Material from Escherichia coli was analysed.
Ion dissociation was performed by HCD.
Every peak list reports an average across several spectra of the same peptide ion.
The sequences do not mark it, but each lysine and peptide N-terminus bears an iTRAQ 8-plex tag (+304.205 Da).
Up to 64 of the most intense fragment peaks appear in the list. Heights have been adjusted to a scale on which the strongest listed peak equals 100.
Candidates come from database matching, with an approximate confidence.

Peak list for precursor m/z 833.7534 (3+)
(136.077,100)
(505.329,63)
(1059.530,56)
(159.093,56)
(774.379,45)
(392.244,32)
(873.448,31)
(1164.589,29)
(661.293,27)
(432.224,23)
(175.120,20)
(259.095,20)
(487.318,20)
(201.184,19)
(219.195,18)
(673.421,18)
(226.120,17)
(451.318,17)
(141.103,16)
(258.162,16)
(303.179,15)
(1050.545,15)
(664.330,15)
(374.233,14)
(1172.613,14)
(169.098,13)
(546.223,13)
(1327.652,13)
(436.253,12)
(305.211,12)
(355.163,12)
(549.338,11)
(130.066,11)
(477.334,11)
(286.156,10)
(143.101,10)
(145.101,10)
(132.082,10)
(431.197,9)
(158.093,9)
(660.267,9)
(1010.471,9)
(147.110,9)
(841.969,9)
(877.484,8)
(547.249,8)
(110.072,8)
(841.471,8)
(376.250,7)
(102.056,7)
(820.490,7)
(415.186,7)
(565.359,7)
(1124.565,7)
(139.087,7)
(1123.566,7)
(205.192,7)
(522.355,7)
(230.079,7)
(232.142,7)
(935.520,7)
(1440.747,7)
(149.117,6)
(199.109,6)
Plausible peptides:
- SIPAFDDNYIWVLNDEAGR: confident
PTMs: only the fixed ones
Chemical formula: C106[13C]7H167N28[15N]O35
Theoretical neutral mass: 2498.2385 Da
Share of listed intensity explained: 69%
Backbone bonds with an ion: 17 of 18
Protein: Hydroxyacylglutathione hydrolase GloB (gloB, P0AC84)
Residues: 5-23
Organism: Escherichia coli
Order not shown by the fragments: P3-A4
Ions assigned:
E immonium	102.056
Y immonium	136.077
internal PA-CO	141.103
y1-NH3	158.093
W immonium	159.093
internal PA	169.098
y1	175.120
internal DN	230.079
y2	232.142
y3-NH3	286.156
y3	303.179
tag ion	305.211
b1	392.244
internal PAFD	431.197
y4	432.224
a2	477.334
b2-H2O	487.318
b2	505.329
internal PAFDD	546.223
y5	547.249
internal PAFDDN	660.267
y6	661.293
b4	673.421
y7	774.379
b5	820.490
y8	873.448
b6	935.520
b7	1050.545
y9	1059.530
b8	1164.589
y10	1172.613
b9	1327.652
b10	1440.747